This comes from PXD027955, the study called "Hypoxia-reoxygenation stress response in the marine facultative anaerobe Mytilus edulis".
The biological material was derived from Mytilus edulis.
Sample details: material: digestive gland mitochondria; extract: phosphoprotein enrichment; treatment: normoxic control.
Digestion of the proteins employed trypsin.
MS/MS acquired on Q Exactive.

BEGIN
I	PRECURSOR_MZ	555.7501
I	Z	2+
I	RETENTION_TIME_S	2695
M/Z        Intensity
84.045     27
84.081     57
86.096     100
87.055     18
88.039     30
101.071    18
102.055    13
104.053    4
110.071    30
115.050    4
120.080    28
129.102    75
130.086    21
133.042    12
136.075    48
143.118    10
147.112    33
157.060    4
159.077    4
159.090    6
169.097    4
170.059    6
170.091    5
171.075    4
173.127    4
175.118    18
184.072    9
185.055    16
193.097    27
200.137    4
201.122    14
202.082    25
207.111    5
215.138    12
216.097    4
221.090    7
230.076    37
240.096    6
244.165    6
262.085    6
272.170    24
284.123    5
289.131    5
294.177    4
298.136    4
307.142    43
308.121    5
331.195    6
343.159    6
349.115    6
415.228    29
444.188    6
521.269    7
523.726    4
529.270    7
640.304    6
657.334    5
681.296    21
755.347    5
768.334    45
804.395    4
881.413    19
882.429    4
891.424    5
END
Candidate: NDLSC(cam)TIC(cam)K
Assignment confidence: very high
PTMs: carbamidomethylation on C5 and carbamidomethylation on C8
Formula: C43H75N13O17S2
Calculated mass: 1109.4845 Da
Explained intensity: 54%
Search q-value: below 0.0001
Protein: Choline transporter-like protein (MEDL_39731, A0A8S3TC62)
Position in protein: 421-429
Species: Mytilus edulis
Measured neutral mass: 1109.486 Da
Identified fragments: 84.081 -> immonium K-NH3; 86.096 -> immonium L/I; 87.055 -> a1; 88.039 -> immonium D; 129.102 -> y1-H2O; 130.086 -> y1-NH3; 133.042 -> immonium C(cam); 147.112 -> y1; 202.082 -> a2; 230.076 -> b2; 289.131 -> y2-H2O; 307.142 -> y2; 343.159 -> b3; 349.115 -> internal-SC(cam)T; 521.269 -> y4; 681.296 -> y5; 768.334 -> y6; 881.413 -> y7